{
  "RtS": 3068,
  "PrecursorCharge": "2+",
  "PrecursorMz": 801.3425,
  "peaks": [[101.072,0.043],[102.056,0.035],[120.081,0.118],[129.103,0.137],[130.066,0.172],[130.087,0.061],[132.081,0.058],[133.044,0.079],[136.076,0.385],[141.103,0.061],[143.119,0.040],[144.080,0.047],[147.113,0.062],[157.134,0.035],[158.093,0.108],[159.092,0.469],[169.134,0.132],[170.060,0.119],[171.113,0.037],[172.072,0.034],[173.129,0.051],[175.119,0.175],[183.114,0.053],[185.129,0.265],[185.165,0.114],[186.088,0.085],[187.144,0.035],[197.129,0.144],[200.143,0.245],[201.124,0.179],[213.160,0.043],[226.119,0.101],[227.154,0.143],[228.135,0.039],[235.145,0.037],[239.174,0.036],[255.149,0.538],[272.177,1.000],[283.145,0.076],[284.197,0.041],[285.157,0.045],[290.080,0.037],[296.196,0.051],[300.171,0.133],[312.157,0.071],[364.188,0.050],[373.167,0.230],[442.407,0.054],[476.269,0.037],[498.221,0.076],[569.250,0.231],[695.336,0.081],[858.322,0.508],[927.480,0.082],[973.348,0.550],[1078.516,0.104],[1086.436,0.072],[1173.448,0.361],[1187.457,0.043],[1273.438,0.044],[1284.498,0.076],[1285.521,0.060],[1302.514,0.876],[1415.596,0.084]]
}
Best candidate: WIESIDC(+57.02)EAYC(+57.02)R
Chance of being right: 0.99
Formula: C68H100N18O23S2
Theoretical neutral mass: 1600.6650 Da
Cleavages seen: 7 of 11
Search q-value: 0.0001
Source protein: Uncharacterized protein (HMPREF9195_01223, A0AA87NUK7)
Measured neutral mass: 1600.670 Da
Order taken from the database: E3-S4, C7-E8, A9-C11
Identified fragments: 175.119 = y1, 569.250 = y4, 858.322 = y6, 973.348 = y7, 1086.436 = y8, 1302.514 = y10, 1415.596 = y11, 300.171 = b2, 158.093 = y1-NH3, 1284.498 = y10-H2O, 272.177 = a2, 173.129 = SI-CO internal, 183.114 = SI-H2O internal, 201.124 = SI internal, 290.080 = C(+57.02)E internal, 102.056 = Imm-E, 133.044 = Imm-C(cam), 136.076 = Imm-Y, 159.092 = Imm-W

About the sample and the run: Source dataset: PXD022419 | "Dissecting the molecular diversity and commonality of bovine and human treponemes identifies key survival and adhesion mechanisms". Experimental condition: organism: Treponema sp. T19; material: cell pellet. Peptides were generated by digestion with trypsin. The spectra were recorded on Q Exactive.